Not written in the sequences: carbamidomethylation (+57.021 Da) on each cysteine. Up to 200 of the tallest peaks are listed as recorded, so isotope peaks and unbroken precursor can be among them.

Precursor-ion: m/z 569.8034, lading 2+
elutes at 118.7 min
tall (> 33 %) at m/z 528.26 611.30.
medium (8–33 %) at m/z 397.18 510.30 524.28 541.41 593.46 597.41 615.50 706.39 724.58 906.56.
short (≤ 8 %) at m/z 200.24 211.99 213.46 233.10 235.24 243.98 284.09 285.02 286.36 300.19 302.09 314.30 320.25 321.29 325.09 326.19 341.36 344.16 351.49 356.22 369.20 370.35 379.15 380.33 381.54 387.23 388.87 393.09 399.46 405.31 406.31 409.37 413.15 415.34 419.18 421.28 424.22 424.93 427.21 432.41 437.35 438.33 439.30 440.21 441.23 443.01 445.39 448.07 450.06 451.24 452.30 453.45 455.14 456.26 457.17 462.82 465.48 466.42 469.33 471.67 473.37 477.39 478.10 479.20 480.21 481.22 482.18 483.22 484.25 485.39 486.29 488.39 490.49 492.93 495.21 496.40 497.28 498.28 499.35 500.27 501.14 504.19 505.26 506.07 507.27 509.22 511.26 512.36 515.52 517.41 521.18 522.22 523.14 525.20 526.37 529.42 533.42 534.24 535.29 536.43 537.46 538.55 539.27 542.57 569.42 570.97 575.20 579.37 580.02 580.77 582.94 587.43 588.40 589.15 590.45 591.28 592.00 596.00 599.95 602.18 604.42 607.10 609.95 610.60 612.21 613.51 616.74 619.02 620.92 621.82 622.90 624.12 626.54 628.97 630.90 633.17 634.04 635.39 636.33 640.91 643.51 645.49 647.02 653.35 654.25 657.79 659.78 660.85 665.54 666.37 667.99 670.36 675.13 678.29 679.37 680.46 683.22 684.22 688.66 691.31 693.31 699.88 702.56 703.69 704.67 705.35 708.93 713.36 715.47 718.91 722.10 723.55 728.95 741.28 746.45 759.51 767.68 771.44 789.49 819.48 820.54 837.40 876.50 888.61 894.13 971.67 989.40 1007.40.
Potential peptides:
- ETALLSSGFTL (secure)
PTMs: none; Calculated monoisotopic mass: 1137.5918 Da; Backbone bonds with an ion: 6 of 10; Organism: Schizosaccharomyces pombe; Precursor neutral mass: 1137.592 Da; Peptide ends: one end was not made by the enzyme
Assigned peaks: y6 at 611.30; b5 at 528.26; b5-H2O at 510.30; y5 at 524.28; b6 at 615.50; b6-H2O at 597.41; y7 at 724.58; b4-H2O at 397.18; y7-H2O at 706.39; b9 at 906.56; b10 at 1007.40; b4 at 415.34; y2 at 233.10; b10-H2O at 989.40; y5 13C at 525.20; b5 13C at 529.42; y6 13C at 612.21; y4 at 437.35; b5-H2O 13C at 511.26

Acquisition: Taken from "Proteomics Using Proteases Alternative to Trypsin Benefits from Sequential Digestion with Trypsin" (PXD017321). The sample is from Schizosaccharomyces pombe OY26. Instrument: LTQ Orbitrap Elite (fragmentation by CID). Fragment m/z values are accurate only to about 0.5.